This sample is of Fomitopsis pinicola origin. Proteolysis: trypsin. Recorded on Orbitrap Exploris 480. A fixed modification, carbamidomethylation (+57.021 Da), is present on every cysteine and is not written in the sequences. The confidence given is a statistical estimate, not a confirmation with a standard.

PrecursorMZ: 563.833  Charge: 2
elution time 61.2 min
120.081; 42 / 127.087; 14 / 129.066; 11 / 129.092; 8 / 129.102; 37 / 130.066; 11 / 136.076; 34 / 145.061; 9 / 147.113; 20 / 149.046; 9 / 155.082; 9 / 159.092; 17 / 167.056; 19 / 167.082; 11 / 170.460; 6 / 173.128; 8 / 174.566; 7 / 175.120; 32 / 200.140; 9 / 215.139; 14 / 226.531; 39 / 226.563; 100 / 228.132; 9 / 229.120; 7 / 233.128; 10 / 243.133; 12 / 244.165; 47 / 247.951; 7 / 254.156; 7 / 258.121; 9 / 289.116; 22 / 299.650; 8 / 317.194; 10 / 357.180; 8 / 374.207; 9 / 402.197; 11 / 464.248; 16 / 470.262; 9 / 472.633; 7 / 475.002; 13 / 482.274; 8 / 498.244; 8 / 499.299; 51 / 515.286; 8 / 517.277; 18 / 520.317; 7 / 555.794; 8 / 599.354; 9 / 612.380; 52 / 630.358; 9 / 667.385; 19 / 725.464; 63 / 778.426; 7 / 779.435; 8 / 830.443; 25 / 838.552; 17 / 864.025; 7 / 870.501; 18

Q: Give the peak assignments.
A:
175.120	y1 +R
499.299	y4 +PNI
612.380	y5 +I
725.464	y6 +L
838.552	y7 +L
520.317	y9++ +SN
289.116	b3 +SSN
402.197	b4 +L
515.286	b5 +L
482.274	y4-NH3
374.207	a4

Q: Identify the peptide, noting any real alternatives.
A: SSNLLIPNIR
Posterior probability: 99%
Next best: nothing close

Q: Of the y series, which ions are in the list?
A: y1, y4, y5, y6, y7 and y9.

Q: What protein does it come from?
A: Vacuolar protein 8 (DAEQUDRAFT_728898, A0A165P1U0, Daedalea quercina), residues 514 to 523 (other genes whose proteins hold it: 1).

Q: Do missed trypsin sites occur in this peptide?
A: The peptide contains none.

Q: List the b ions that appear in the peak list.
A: b3, b4 and b5.